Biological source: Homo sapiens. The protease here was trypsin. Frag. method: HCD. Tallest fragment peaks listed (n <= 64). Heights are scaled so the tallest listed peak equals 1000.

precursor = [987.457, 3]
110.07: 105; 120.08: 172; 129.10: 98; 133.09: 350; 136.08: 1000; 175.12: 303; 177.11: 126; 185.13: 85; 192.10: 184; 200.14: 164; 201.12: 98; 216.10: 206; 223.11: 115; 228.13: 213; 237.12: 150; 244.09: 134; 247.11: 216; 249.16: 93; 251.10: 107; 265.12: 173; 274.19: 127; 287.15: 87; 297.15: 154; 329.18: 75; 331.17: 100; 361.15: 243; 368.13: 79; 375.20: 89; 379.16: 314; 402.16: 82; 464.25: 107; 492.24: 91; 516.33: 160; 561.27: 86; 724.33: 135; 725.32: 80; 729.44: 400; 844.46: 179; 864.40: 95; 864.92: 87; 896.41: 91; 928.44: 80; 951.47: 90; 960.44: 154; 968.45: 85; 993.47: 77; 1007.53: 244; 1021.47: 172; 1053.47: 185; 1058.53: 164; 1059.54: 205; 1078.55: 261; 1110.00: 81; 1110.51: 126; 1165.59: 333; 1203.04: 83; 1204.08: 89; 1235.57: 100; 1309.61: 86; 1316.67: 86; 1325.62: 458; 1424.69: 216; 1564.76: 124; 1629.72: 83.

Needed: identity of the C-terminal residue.
R, that is, arginine.

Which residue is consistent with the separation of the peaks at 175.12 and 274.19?
The difference is 99.07, which corresponds to valine (V), residue mass 99.07.

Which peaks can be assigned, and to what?
* 175.12 = y1+ +R
* 274.19 = y2+ +V
* 516.33 = y4+ +NK
* 729.44 = y6+ +NV
* 844.46 = y7+ +D
* 1007.53 = y8+ +Y
* 1165.59 = y10+ +SA
* 1325.62 = y11+ +C[Carbamidomethyl]
* 1424.69 = y12+ +V
* 896.41 = y15++ +YGM[Oxidation]
* 960.44 = y17++ +GA
* 1053.47 = y19++ +GE
* 1110.00 = y20++ +I
* 265.12 = b2+ +YT
* 379.16 = b3+ +N
* 492.24 = b4+ +L
* 1564.76 = y14-CH4SO+
* 928.44 = y17-CH4SO++
* 1021.47 = y19-CH4SO++
* 247.11 = b2-H2O+
* 361.15 = b3-H2O+
* 561.27 = b5-H2O+
* 724.33 = b6-H2O+
* 725.32 = b6-NH3+
* 237.12 = a2+
* 464.25 = a4+
* 200.14 = internal-NL-CO
* 201.12 = internal-LS
* 216.10 = internal-TN
* 223.11 = internal-SY-CO
* 228.13 = internal-NL
* 244.09 = internal-GEG
* 251.10 = internal-SY
* 329.18 = internal-TNL
* 368.13 = internal-YGM[Oxidation]
* 136.08 = imm Y
* 1110.51 = y20++ M+1

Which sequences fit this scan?
- YTNLSYIGEGAYGM[Oxidation]VC[Carbamidomethyl]SAYDNVNKVR (99%)

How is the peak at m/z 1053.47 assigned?
At m/z 1053.47: y19++, corresponding to the last 19 residues (GEGAYGMVCSAYDNVNKVR), charge 2+.

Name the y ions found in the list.
y1, y2, y4, y6, y7, y8, y10, y11, y12, y15, y17, y19 and y20.

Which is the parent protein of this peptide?
Mitogen-activated protein kinase 1 (MAPK1, P28482), residues 25 to 50.

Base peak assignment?
m/z 136.08 is imm Y: the immonium ion of tyrosine.